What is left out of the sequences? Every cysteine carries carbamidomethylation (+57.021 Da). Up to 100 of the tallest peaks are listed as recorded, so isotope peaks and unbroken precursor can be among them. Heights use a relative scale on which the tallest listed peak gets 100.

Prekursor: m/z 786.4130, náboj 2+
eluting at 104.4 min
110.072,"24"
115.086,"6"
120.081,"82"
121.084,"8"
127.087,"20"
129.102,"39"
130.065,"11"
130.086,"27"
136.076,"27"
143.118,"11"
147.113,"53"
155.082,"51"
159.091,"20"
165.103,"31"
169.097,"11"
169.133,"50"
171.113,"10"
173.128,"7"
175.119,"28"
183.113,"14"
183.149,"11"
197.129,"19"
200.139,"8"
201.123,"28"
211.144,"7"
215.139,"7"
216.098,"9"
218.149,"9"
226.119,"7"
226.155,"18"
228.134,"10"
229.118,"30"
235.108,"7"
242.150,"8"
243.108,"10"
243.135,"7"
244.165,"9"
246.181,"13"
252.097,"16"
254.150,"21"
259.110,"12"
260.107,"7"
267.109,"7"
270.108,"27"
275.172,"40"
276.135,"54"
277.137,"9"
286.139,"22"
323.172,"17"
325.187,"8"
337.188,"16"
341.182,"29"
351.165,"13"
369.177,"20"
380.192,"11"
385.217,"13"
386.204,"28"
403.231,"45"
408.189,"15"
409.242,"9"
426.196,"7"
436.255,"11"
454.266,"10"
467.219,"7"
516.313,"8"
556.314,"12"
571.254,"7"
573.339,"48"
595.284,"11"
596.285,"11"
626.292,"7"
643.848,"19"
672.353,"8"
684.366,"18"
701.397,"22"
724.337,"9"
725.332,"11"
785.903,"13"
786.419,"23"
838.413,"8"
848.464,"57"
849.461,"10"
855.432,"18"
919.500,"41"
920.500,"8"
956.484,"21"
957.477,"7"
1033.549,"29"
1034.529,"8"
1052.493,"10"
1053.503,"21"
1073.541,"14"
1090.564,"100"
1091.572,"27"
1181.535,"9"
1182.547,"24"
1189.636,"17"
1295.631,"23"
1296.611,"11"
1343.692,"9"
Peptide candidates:
1) IDGPVGNAFQGIQGAK: 99%
PTMs: none
Elemental formula: C69H110N20O22
Theoretical neutral mass: 1570.8104 Da
Intensity explained: 62%
Backbone bonds with an ion: 14 of 15
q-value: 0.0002
Order not fixed by the main ion series: I1-D2
Interpreted peaks: 1090.56 is y11; 120.08 is immonium F; 848.46 is y8; 276.14 is internal-FQ; 147.11 is y1; 155.08 is internal-GP; 169.13 is internal-PV-CO; 573.34 is y6; 403.23 is y4; 919.50 is y9; 275.17 is y3; 129.10 is y1-H2O; 229.12 is b2; 1033.55 is y10; 386.20 is y4-NH3; 201.12 is a2; 270.11 is internal-DGP; 130.09 is y1-NH3; 1091.57 is y11 iso1; 286.14 is b3; 701.40 is y7; 254.15 is internal-GPV; 369.18 is internal-DGPV; 127.09 is internal-GP-CO; 643.85 is y13²⁺; 197.13 is internal-PV; 684.37 is y7-NH3; 1189.64 is y12; 1073.54 is y11-NH3; 385.22 is y4-H2O; 556.31 is y6-NH3; 143.12 is internal-GI-CO; 849.46 is y8 iso1; 243.11 is internal-GNA; 171.11 is internal-GI; 218.15 is y2; 277.14 is internal-FQ iso1; 1343.69 is y14; 200.14 is y2-H2O; 920.50 is y9 iso1; 121.08 is immonium F iso1; 516.31 is y5; 672.35 is y14²⁺; 242.15 is internal-IQ

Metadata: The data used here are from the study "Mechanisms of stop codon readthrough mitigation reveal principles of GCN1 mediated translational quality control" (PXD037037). Species in the dataset: Caenorhabditis elegans and Homo sapiens. Peptides were generated by digestion with trypsin. Peptides were fragmented with HCD and the spectra were recorded on Q Exactive HF.